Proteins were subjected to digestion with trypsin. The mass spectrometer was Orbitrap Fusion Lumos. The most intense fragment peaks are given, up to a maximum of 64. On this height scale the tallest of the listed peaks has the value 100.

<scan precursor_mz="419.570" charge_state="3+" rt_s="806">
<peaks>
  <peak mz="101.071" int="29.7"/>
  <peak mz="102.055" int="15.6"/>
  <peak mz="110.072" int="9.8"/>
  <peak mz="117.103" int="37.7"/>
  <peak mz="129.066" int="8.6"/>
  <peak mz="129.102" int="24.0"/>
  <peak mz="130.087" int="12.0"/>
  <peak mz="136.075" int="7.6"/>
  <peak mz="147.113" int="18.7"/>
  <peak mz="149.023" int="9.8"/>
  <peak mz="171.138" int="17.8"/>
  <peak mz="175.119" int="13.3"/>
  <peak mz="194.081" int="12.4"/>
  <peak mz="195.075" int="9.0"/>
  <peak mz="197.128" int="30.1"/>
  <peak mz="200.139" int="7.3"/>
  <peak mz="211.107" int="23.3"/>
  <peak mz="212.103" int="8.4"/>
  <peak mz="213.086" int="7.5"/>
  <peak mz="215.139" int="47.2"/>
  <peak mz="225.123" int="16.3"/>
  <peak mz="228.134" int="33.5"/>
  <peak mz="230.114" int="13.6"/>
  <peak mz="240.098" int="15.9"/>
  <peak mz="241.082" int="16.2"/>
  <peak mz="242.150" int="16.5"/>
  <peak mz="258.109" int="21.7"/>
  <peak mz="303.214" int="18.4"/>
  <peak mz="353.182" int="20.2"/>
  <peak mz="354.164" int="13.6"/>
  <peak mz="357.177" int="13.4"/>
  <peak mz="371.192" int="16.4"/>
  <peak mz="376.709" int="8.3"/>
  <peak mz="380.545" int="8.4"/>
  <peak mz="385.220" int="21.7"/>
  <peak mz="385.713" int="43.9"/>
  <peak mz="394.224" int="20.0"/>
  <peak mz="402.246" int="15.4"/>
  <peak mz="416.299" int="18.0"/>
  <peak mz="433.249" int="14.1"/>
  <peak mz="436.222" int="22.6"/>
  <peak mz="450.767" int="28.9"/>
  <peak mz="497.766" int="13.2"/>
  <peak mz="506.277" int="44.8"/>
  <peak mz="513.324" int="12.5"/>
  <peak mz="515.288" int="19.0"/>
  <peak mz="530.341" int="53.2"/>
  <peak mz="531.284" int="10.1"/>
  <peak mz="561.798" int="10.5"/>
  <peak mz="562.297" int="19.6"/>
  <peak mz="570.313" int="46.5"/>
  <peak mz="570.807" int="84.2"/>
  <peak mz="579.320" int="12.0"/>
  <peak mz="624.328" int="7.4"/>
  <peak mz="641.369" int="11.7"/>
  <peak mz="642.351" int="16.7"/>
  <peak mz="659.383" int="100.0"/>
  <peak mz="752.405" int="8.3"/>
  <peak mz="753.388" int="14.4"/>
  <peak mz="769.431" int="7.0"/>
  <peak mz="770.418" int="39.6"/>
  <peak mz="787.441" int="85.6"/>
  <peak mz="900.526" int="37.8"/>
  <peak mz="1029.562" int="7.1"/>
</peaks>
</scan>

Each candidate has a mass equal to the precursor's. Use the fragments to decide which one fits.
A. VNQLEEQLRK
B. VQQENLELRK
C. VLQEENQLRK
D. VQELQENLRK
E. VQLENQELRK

D, i.e. VQELQENLRK. The counts of b and y ions that match are 4 for A, 7 for B, 6 for C, 14 for D and 9 for E.

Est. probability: 99%
Annotation: y5 659.383, y6 787.441, y9-NH3++ 570.807, y4 530.341, y9-H2O++ 570.313, y6-NH3++ 385.713, y6-NH3 770.418, y7 900.526, b2 228.134, imm Q 101.071, y7++ 450.767, y1-H2O 129.102, b2-NH3 211.107, QE internal 258.109, y6-H2O++ 385.220, QEL-H2O internal 353.182, y6++ 394.224, y8++ 515.288, y1 147.113, y2 303.214, y3 416.299, y5-NH3 642.351, LQ internal 242.150, QEL internal 371.192, QE-H2O internal 240.098, imm E 102.055, QE-CO internal 230.114, b3 357.177, y1-NH3 130.087, y9++ 579.320, y5-H2O 641.369, a2 200.139, y8 1029.562, y6-H2O 769.431